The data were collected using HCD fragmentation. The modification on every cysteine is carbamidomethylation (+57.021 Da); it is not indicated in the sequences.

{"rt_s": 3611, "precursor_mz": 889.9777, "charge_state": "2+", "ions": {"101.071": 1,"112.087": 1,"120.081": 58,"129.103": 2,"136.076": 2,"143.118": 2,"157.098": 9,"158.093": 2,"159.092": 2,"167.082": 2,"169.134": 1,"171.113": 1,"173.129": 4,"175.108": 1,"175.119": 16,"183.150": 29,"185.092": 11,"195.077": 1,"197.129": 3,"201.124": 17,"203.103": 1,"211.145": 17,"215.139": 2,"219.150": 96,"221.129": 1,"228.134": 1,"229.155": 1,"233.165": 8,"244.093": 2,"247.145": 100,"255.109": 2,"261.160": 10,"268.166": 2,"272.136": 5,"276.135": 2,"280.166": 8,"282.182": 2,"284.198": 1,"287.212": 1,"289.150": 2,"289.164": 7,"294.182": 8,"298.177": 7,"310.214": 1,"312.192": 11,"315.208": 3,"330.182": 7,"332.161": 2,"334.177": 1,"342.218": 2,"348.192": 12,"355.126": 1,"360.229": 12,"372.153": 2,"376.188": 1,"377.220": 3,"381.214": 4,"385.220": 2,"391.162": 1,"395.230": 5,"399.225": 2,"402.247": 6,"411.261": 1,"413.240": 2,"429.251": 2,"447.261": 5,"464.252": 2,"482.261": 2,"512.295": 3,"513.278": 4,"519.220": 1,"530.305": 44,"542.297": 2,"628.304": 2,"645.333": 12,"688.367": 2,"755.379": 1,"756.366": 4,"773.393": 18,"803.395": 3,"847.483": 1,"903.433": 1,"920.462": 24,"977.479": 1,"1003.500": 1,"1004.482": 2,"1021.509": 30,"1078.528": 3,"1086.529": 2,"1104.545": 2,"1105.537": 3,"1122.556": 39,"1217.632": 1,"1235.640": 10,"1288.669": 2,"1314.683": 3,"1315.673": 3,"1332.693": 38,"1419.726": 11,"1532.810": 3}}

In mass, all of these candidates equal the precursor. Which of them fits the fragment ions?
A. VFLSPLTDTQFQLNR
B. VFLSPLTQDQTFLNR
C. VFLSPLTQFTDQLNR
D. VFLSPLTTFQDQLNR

Selected: D, VFLSPLTTFQDQLNR.

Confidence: very high, 99%
Fragment annotation: Imm-Q = 101.071, Imm-R-NH3 = 112.087, Imm-F = 120.081, SP-CO internal = 157.098, y(1)-NH3 = 158.093, SP-H2O internal = 167.082, LS-CO internal = 173.129, TT-CO internal = 175.108, y(1) = 175.119, PL-CO internal = 183.150, SP internal = 185.092, LT-H2O internal = 197.129, LS internal = 201.124, TT internal = 203.103, PL internal = 211.145, LT internal = 215.139, a(2) = 219.150, LN internal = 228.134, FL-CO internal = 233.165, QD internal = 244.093, b(2) = 247.145, FL internal = 261.160, y(2)-NH3 = 272.136, FQ internal = 276.135, LSP-H2O internal = 280.166, y(2) = 289.164, PLT-H2O internal = 294.182, LSP internal = 298.177, PLT internal = 312.192, FLS-H2O internal = 330.182, b(3)-H2O = 342.218, FLS internal = 348.192, b(3) = 360.229, QDQ internal = 372.153, y(3)-NH3 = 385.220, FQD internal = 391.162, SPLT internal = 399.225, y(3) = 402.247, LSPL internal = 411.261, PLTT internal = 413.240, b(4)-H2O = 429.251, b(4) = 447.261, y(4)-H2O = 512.295, y(4)-NH3 = 513.278, FQDQ internal = 519.220, y(4) = 530.305, y(5)-NH3 = 628.304, y(5) = 645.333, PLTTFQ internal = 688.367, y(6)-H2O = 755.379, y(6)-NH3 = 756.366, y(6) = 773.393, y(7)-NH3 = 903.433, y(7) = 920.462, y(8)-H2O = 1003.500, y(8)-NH3 = 1004.482, y(8) = 1021.509, y(9)-H2O = 1104.545, y(9)-NH3 = 1105.537, y(9) = 1122.556, y(10)-H2O = 1217.632, y(10) = 1235.640, y(11)-H2O = 1314.683, y(11)-NH3 = 1315.673, y(11) = 1332.693, y(12) = 1419.726, y(13) = 1532.810